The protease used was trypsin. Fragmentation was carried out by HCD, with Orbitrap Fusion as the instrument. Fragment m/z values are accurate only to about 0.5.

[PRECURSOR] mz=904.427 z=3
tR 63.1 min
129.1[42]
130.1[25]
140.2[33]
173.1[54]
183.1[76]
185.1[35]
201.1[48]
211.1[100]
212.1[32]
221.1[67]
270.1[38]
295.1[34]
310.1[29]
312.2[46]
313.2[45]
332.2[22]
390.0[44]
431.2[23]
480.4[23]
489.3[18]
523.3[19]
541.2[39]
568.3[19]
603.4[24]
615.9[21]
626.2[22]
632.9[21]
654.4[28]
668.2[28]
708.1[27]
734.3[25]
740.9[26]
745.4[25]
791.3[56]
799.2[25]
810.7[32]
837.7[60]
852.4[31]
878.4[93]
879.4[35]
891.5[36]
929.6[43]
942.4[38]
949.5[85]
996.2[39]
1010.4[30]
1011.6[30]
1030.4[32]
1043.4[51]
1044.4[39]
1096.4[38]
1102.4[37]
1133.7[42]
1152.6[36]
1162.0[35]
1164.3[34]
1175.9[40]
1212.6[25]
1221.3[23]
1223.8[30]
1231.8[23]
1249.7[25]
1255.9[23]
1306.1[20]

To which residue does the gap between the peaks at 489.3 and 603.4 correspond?
The match is asparagine (N): gap 114.1, residue mass 114.0.

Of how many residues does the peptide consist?
Its length is 26 residues.

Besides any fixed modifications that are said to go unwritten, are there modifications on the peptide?
Yes. The peptide carries the following: oxidation on M16.

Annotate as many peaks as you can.
m/z 878.4: y9
m/z 949.5: y10
m/z 183.1: b2-H2O
m/z 791.3: y8
m/z 173.1: a2
m/z 1043.4: y20++
m/z 201.1: b2
m/z 390.0: y4
m/z 929.6: y18++
m/z 129.1: y1-H2O
m/z 541.2: b10++
m/z 270.1: a3
m/z 1096.4: y11
m/z 879.4: y9 iso1
m/z 1162.0: b22++
m/z 1164.3: y22++
m/z 734.3: y7
m/z 603.4: y6
m/z 1255.9: y24++
m/z 626.2: b6
m/z 489.3: y5

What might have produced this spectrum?
  AEPSQLDIKVSDFGQM(ox)ASGMNVDAGK - high